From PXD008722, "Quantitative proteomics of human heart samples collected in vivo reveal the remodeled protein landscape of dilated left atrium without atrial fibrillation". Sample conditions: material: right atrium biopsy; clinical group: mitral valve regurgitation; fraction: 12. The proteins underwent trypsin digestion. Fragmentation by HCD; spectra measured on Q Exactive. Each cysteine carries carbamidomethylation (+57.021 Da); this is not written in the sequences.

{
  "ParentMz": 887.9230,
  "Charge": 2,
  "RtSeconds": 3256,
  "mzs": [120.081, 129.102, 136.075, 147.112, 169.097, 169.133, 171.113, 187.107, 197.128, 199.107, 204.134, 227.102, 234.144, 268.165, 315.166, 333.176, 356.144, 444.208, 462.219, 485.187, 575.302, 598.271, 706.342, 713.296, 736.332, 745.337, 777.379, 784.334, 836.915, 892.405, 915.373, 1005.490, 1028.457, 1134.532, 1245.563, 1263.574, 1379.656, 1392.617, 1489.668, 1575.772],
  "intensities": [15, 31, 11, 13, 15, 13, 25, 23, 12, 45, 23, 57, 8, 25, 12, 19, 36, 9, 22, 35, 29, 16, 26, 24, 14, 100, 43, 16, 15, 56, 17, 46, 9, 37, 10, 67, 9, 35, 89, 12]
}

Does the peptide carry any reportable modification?
Yes, the following: deamidation on Q13.

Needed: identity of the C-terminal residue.
K, that is, lysine.

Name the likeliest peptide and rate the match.
VSVPEEELDAMLQ[+0.9840]EGK
Chance of being right: 99%

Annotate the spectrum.
129.102: y1-H2O
147.112: y1
169.097: b2-H2O
169.133: VP-CO internal
187.107: b2
197.128: VP internal
199.107: PE-CO internal
204.134: y2
227.102: PE internal
268.165: b3-H2O
315.166: y3-H2O
333.176: y3
356.144: PEE internal
444.208: y4-H2O
462.219: y4
485.187: PEEE internal
575.302: y5
598.271: PEEEL internal
706.342: y6
713.296: PEEELD internal
736.332: y13-H2O(2+)
745.337: y13(2+)
777.379: y7
892.405: y8
1005.490: y9
1134.532: y10
1245.563: y11-H2O
1263.574: y11
1392.617: y12
1489.668: y13

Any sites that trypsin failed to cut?
None.

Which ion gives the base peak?
m/z 745.337 is y13(2+): the last 13 residues (PEEELDAMLQEGK), charge 2+.

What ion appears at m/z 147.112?
The peak at m/z 147.112 is assigned to y1, which represents the last residue (K), charge 1+.

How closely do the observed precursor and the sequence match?
The theoretical m/z is 887.9244, which gives an error of -1.6 ppm.